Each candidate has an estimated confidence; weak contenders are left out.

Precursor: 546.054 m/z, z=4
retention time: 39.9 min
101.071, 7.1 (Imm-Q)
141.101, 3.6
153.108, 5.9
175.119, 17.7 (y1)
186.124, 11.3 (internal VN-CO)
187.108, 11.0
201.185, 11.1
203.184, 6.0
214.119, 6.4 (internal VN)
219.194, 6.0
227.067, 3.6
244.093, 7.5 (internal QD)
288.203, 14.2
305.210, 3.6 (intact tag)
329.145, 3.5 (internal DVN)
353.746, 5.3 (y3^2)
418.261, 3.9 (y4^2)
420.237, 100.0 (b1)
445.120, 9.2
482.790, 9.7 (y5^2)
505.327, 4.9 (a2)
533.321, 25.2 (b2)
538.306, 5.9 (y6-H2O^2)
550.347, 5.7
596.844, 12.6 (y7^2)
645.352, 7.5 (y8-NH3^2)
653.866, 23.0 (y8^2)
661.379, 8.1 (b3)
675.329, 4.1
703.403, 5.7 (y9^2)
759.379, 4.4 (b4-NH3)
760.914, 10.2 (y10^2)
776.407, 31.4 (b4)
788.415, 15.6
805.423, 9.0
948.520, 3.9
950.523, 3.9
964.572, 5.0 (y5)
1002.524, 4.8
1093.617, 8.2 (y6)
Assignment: [iTRAQ8plex]-DIQDVNVEEEK[iTRAQ8plex]VR, probability 0.99
Formula: C79[13C]14H157N25[15N]2O32 | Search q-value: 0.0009 | Protein: Cytochrome b-245 chaperone 1 (Cybc1, Q6AYA6) | Order taken from the database: K11-V12

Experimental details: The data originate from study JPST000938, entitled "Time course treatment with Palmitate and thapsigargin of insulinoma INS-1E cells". In terms of species, the sample is from Rattus rattus. The digesting enzyme was trypsin. Fragmentation: HCD; instrument: LTQ Orbitrap Velos.